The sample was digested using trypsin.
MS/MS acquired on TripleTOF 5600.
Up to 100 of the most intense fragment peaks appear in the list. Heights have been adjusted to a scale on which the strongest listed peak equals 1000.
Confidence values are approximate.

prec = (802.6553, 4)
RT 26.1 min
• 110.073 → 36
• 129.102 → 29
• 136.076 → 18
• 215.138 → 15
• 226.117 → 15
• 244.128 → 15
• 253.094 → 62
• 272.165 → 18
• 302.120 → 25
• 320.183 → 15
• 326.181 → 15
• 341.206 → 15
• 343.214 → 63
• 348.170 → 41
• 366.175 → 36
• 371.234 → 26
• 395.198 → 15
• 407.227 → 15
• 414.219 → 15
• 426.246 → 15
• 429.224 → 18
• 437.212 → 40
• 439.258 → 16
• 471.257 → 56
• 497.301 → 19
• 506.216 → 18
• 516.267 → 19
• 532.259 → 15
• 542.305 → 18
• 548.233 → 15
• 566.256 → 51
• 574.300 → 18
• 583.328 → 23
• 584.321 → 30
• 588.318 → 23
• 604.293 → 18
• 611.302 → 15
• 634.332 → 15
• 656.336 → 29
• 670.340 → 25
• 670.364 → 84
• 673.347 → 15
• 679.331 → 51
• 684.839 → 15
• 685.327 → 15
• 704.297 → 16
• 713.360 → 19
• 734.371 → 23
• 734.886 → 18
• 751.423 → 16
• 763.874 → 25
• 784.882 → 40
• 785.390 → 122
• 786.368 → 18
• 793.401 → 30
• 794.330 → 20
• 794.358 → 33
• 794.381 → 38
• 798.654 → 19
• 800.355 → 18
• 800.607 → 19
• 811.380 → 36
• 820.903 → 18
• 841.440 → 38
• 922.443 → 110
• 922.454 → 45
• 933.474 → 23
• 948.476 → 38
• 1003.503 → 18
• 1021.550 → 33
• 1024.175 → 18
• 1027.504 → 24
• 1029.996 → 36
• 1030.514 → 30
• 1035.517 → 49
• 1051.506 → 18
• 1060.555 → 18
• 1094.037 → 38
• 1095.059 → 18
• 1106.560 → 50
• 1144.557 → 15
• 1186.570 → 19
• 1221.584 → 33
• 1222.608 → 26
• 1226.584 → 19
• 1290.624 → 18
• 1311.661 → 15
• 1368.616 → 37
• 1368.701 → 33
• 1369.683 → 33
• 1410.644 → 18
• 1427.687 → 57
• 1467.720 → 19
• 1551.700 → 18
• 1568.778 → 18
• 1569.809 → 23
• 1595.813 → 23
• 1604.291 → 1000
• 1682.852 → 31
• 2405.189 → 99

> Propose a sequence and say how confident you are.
{"HDLAELDKVGAYDVITVFDAIHDQAQPAR": "very high"}

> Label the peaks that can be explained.
110.073 = imm(H), 136.076 = imm(Y), 215.138 = int. IT, 226.117 = int. QP, 244.128 = int. DK, 253.094 = b2, 326.181 = y3-17, 343.214 = y3, 348.170 = b3-18, 366.175 = b3, 437.212 = b4, 471.257 = y4, 542.305 = y5, 548.233 = b5-18, 566.256 = b5, 611.302 = y11^2+, 670.364 = y6, 679.331 = b6, 684.839 = y12^2+, 734.371 = y13^2+, 734.886 = y13^2+ isotope, 763.874 = b14^2+, 784.882 = y14^2+, 785.390 = y7, 794.358 = b7, 811.380 = b15-18^2+, 841.440 = y15^2+, 922.443 = y8, 922.454 = b8, 948.476 = y17^2+, 1003.503 = b9-18, 1021.550 = b9, 1024.175 = y28^3+, 1029.996 = y18^2+, 1030.514 = y18^2+ isotope, 1035.517 = y9, 1051.506 = b19^2+, 1060.555 = b10-18, 1094.037 = y20^2+, 1106.560 = y10, 1221.584 = y11, 1368.701 = y12, 1369.683 = y12 isotope, 1410.644 = b13-17, 1427.687 = b13, 1467.720 = y13, 1551.700 = y14-17, 1568.778 = y14, 1604.291 = p^2+, 2405.189 = b22-18

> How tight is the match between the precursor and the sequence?
The error is -2.4 ppm, given a calculated m/z of 802.6572.

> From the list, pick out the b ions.
b2, b3, b4, b5, b6, b7, b8, b9, b13, b14 and b19.

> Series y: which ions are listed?
y3, y4, y5, y6, y7, y8, y9, y10, y11, y12, y13, y14, y15, y17, y18, y20 and y28.

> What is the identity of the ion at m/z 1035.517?
The peak at m/z 1035.517 is the ion y9, which here means the last 9 residues (IHDQAQPAR), charge 1+.